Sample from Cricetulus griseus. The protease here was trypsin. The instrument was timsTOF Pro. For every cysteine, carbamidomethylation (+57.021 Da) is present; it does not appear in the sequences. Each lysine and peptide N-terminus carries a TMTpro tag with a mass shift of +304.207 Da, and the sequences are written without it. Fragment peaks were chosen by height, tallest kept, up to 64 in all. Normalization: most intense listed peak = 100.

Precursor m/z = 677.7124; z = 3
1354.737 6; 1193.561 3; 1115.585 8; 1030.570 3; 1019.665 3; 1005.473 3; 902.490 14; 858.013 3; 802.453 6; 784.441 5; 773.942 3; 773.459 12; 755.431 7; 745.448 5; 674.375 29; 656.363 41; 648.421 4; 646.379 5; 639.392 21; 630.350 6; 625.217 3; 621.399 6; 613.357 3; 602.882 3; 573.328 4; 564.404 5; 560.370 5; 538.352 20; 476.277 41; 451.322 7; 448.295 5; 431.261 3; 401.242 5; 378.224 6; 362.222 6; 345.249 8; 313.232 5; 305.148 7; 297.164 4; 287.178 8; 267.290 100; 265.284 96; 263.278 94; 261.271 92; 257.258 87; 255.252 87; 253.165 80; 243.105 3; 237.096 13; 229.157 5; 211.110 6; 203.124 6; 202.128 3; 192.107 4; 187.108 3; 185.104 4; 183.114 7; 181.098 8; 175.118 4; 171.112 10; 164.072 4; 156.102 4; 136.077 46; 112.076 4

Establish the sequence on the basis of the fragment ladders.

The precursor, m/z 677.7124 with charge state 3+, has neutral mass 2030.115 Da.

y-ion series, C-terminus onward, starting at 19.018 (water plus a proton):
y1 451.322: +432.304 = K(+304.21)
y2 538.352: +87.030 = S
y3 639.392: +101.040 = T
y4 802.453: +163.061 = Y
y6 1030.570: +228.117 = tentatively D + L/I, or E + V, order unknown
MH+ - last y ion: 1000.55 = an unresolved gap

b series from the N-terminal end, starting value H+ (1.007):
b2 476.277: +475.270 = tentatively G + N, after taking off the terminal +304.21, order unknown
b3 573.328: +97.051 = P
b4 674.375: +101.047 = T
b5 773.459: +99.084 = V
b6 902.490: +129.031 = E

From b 902.490, y 1030.570 and the neutral mass: 99.07 = V

Partial sequence: [gap 475.270]PTVEV[gap 228.117]YTSK.

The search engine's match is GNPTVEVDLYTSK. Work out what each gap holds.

- [TMTpro]-GN: calculated 475.272, observed 475.270
- DL: calculated 228.111, observed 228.117
Calculated mass 2030.118 Da; observed 2030.115 Da.

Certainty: 0.99
Fragment ions: 451.322: y1 | 538.352: y2 | 639.392: y3 | 802.453: y4 | 1030.570: y6 | 476.277: b2 | 573.328: b3 | 674.375: b4 | 773.459: b5 | 902.490: b6 | 621.399: y3-H2O | 784.441: y4-H2O | 656.363: b4-H2O | 755.431: b5-H2O | 646.379: a4 | 745.448: a5 | 136.077: immonium Y